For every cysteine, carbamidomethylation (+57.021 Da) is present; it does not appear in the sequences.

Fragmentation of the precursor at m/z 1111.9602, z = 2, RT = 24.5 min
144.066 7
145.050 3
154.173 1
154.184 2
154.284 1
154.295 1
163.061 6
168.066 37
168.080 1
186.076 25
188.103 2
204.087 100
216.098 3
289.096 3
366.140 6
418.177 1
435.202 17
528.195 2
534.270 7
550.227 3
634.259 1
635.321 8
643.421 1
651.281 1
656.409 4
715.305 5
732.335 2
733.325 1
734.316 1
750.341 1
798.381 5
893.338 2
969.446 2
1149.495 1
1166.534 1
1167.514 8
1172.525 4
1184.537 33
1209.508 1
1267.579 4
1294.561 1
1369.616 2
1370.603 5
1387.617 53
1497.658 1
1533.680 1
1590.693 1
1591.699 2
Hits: {"NTGN(HexNAc2Hex3Fuc1)YTVCQK": "fairly confident"}
Modifications: an N-glycan of composition HexNAc2Hex3Fuc1 on N4
Precursor mass error: +0.7 ppm
Matched intensity: 84%
Backbone bonds with an ion: 5 of 9
From protein: CN hydrolase domain-containing protein (A0A9L0RVT4)
Position in protein: 355-364
Protein's organism: Equus caballus
Neutral mass: 2221.906 Da
Annotated peaks: y_3 435.202; y_4 534.270; y_5 635.321; y_6 798.381; y_8 969.446; b_2 216.098; b_5 550.227; b_7 750.341; y_3-NH3 418.177; b_7-H2O 732.335; b_8-NH3 893.338; a_2 188.103; HexNAc fragment oxonium 144.066; HexNAc-2H2O oxonium 168.066; HexNAc-H2O oxonium 186.076; HexNAc oxonium 204.087; HexHexNAc oxonium 366.140; Hex2HexNAc oxonium 528.195; Y0 1184.537; Y1 1387.617; Y1+Fuc 1533.680; Y2 1590.693; int. CQ 289.096; Y2 isotope 1591.699

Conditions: The material is from Equus caballus. Proteolysis was carried out with trypsin. Ion dissociation was performed by HCD.